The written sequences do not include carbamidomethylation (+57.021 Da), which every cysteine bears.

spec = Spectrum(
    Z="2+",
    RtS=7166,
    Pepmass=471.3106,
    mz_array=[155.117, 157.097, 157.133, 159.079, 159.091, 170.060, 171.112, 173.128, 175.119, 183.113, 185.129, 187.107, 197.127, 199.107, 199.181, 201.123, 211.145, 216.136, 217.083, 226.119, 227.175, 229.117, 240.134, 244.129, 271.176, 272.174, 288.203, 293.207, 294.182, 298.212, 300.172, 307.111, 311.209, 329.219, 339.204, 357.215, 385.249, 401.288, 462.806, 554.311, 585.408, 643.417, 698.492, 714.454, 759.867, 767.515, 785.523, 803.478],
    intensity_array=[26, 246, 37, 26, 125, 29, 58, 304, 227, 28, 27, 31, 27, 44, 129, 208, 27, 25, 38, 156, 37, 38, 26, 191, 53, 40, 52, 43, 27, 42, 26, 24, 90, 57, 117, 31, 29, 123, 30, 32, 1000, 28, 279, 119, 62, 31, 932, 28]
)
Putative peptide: GVSIIAIIR
Conf.: very high, 99%
Modified residues: none; Molecular formula: C43H80N12O11; Matched intensity: 81%; Bonds covered: 6 of 8; Observed mass: 940.607 Da; Order not shown by the fragments: G1-V2, I5-A6
Marked peaks: b2 157.097; int(IA-CO) 157.133; int(SI-CO) 173.128; y1 175.119; int(SI-H2O) 183.113; int(IA) 185.129; int(VS) 187.107; int(II-CO) 199.181; int(SI) 201.123; a3 216.136; b3-H2O 226.119; int(II) 227.175; b3 244.129; y2-NH3 271.176; y2 288.203; y5++ 293.207; int(IIA) 298.212; a4 329.219; b4-H2O 339.204; b4 357.215; y3 401.288; y5 585.408; y6 698.492; y7 785.523

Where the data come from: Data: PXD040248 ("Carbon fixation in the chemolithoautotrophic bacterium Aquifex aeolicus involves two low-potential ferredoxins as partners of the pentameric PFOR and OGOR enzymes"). This sample is of Aquifex aeolicus origin. Proteins were subjected to digestion with trypsin. Fragmentation: HCD; instrument: Q Exactive.